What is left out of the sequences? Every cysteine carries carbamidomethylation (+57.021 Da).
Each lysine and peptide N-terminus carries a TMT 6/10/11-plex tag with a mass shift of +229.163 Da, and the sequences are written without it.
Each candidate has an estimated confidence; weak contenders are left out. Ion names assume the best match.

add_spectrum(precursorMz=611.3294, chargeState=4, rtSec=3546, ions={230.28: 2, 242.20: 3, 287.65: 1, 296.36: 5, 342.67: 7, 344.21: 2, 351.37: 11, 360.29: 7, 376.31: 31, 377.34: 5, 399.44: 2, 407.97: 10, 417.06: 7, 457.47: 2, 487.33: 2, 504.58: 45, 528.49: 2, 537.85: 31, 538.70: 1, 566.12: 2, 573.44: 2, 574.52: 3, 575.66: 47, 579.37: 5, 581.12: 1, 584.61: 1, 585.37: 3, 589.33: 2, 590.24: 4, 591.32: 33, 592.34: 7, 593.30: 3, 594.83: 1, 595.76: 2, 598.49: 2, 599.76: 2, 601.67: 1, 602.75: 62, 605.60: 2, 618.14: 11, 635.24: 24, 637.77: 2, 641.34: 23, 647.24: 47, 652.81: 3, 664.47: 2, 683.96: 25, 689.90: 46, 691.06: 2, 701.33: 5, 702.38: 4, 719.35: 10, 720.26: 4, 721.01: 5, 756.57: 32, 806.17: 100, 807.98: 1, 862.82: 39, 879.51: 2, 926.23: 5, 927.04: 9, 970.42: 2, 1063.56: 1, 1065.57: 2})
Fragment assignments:
y3^2 296.36
y4-H2O^2 351.37
y4^2 360.29
y1 376.31
y1 13C 377.34
y5-H2O^2 407.97
y2-NH3 487.33
y2 or b11^3 504.58
b12^3 537.85
b13^3 575.66
y3 591.32
y3 13C 592.34
b14^3 618.14
b15^3 647.24
b16^3 689.90
y4-H2O 701.33
y4 719.35
y4 13C 720.26
b10^2 721.01
b11^2 756.57
b12^2 806.17
b13^2 862.82
ID: QYCHTHEAALAVIQSQK
P(correct): 99%
Could also be: none in contention
PTMs: only the fixed ones; Elemental formula: C101[13C]8H174N28[15N]2O31S; Precursor mass error: -0.3 ppm; Bonds covered: 7 of 16; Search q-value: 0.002; Precursor neutral mass: 2441.288 Da; Residues whose order the peaks leave open: Q1-L10

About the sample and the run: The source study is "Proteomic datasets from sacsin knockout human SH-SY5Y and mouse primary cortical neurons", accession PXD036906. Origin (species): Mus musculus. Enzyme: trypsin. Acquired with CID fragmentation. Fragments were measured at unit resolution, so match them within 0.5 m/z.